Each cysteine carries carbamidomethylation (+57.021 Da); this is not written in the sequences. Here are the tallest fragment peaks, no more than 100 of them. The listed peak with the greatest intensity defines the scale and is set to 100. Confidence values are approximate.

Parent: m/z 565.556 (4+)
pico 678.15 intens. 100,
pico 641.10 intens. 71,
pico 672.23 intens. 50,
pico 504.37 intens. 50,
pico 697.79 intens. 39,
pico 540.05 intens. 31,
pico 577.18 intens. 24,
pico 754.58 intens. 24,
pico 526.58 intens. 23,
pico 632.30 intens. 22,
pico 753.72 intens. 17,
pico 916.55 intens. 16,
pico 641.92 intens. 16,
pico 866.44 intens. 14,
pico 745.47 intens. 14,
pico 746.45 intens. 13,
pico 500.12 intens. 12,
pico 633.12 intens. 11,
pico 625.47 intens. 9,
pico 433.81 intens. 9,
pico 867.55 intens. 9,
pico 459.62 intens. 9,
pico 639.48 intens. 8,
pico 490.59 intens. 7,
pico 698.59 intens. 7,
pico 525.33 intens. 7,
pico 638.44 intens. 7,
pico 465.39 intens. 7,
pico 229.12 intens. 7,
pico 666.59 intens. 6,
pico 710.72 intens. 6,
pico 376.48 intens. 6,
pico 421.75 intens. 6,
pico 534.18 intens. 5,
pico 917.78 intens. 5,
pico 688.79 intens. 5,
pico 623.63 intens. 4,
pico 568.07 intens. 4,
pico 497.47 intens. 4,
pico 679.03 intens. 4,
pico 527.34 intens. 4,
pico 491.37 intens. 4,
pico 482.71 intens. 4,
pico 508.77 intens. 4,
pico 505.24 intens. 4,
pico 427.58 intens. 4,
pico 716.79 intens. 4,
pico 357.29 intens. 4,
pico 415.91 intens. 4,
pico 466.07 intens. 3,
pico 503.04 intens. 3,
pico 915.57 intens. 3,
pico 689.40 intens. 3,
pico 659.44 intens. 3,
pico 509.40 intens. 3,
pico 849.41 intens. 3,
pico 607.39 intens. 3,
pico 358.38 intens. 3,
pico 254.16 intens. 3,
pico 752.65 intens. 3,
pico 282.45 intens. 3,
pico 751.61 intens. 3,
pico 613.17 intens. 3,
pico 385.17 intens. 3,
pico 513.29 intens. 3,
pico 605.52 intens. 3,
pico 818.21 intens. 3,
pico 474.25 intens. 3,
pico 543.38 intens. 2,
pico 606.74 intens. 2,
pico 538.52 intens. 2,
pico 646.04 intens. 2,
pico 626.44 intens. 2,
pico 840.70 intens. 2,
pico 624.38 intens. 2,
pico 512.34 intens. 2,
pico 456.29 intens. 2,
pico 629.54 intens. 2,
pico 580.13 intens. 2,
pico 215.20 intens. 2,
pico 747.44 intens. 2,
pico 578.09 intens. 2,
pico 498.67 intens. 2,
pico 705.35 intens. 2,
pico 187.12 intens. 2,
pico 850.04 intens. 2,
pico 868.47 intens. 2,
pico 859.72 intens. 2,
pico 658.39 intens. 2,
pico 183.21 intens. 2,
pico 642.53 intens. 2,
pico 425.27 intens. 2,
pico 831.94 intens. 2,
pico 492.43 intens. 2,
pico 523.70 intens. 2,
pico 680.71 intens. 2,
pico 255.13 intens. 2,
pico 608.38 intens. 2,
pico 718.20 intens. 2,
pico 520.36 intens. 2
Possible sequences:
#1 LDPVSLQILQTWNTSYPKR [0.99]
Chemical formula: C103H163N27O30
Monoisotopic mass: 2258.2059 Da
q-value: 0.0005
Precursor neutral mass: 2258.195 Da
Order taken from the database: L1-D2, P3-S5, Q7-I8, W12-N13, T14-R19
Peak identities:
y6 751.61
y8 2+ 526.58
y9 2+ 577.18
y10 2+ 641.10
y17 3+ 678.15
b2 229.12
b5 512.34
b6 625.47
b8 866.44
y11 2+ or b12 2+ 697.79
b7 or y12 2+ 753.72
b6 isotope 626.44
b8 isotope 867.55

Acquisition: The study's record names Mus musculus and Rattus norvegicus. The sample: method: Orbitrap Elite, nanoLC-MS/MS, CID top-10, positive; genotype: wild type; treatment: affinity purification with anti-His-tag antibody. Proteolytic enzyme: trypsin. Fragment ions were generated by CID. Fragment tolerance: 0.5 m/z.